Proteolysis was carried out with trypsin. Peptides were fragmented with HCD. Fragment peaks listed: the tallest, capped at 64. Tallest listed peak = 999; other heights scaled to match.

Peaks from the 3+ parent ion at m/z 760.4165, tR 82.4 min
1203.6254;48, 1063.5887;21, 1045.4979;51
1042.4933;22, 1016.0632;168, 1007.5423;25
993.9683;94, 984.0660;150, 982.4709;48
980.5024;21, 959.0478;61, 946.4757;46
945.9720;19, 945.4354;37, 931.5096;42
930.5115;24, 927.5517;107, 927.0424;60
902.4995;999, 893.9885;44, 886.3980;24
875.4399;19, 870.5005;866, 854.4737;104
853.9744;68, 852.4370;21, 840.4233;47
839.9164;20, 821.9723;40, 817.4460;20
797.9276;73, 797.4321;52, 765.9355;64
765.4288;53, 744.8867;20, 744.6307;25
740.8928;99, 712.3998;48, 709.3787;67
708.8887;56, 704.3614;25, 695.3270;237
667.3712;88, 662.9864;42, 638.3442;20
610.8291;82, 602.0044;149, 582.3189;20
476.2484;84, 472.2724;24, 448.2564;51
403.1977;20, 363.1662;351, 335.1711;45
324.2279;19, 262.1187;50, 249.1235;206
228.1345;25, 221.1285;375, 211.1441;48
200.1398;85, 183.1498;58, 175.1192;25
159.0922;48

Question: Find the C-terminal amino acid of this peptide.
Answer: Arginine, symbol R.

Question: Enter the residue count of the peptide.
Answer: It has 21 residues.

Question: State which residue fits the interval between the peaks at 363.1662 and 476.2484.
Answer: They sit 113.0822 apart, and that matches leucine or isoleucine (L/I) (residue mass 113.0841).

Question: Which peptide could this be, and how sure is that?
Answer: {"TFNLPLLM(ox)LGGGGYTIRNVAR": "confident"}

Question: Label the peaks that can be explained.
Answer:
175.12	y1+
582.32	y11++
610.83	y12++
667.37	y13++
740.89	y14++
797.43	y15++
853.97	y16++
902.50	y17++
959.05	y18++
1016.06	y19++
249.12	b2+
363.17	b3+
476.25	b4+
1203.63	y12-NH3+
708.89	y14-CH4SO++
765.43	y15-CH4SO++
821.97	y16-CH4SO++
870.50	y17-CH4SO++
893.99	y17-NH3++
927.04	y18-CH4SO++
984.07	y19-CH4SO++
1007.54	y19-NH3++
221.13	a2+
335.17	a3+
448.26	a4+
183.15	internal-LP-CO
200.14	internal-NL-CO
211.14	internal-LP
228.13	internal-NL
262.12	internal-FN
324.23	internal-LPL
765.94	y15-CH4SO++ M+1
797.93	y15++ M+1
854.47	y16++ M+1
927.55	y18-CH4SO++ M+1